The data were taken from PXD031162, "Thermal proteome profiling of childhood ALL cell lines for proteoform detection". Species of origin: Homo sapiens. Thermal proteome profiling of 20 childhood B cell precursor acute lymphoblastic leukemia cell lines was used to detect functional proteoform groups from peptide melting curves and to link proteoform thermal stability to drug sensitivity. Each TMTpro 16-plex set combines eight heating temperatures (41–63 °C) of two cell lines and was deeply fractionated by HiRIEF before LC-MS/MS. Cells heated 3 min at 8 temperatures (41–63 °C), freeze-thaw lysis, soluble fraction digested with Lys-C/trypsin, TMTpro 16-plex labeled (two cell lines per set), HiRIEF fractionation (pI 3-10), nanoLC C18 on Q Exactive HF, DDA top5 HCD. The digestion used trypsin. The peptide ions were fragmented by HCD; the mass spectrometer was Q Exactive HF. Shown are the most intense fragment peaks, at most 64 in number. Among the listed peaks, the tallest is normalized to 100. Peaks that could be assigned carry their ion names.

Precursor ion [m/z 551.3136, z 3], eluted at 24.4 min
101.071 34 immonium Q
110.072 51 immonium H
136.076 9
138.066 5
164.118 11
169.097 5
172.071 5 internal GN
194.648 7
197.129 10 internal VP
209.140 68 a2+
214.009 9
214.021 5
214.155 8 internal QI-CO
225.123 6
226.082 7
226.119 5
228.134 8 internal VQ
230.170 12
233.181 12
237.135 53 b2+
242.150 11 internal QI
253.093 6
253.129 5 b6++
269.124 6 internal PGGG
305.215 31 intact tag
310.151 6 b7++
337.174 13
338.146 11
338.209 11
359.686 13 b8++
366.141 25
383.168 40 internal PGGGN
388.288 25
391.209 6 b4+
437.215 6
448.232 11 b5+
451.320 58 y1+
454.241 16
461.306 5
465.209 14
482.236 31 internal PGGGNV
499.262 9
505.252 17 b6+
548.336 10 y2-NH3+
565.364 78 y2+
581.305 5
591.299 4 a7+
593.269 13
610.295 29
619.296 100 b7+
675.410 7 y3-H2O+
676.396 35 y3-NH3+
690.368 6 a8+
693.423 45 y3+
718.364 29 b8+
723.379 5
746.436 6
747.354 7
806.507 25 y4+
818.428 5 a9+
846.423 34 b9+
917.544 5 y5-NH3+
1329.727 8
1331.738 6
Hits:
* HVPGGGNVQIQNK[TMTpro] (0.99)
Theoretical neutral mass: 1650.9126 Da; Precursor error: +3.8 ppm; Intensity explained: 73%; Bond coverage: 10 of 12; From protein: Microtubule-associated protein 4 (MAP4, P27816); Location: 1016-1028; Precursor neutral mass: 1650.919 Da; Stretches of unproven order: H1-V2, P3-G4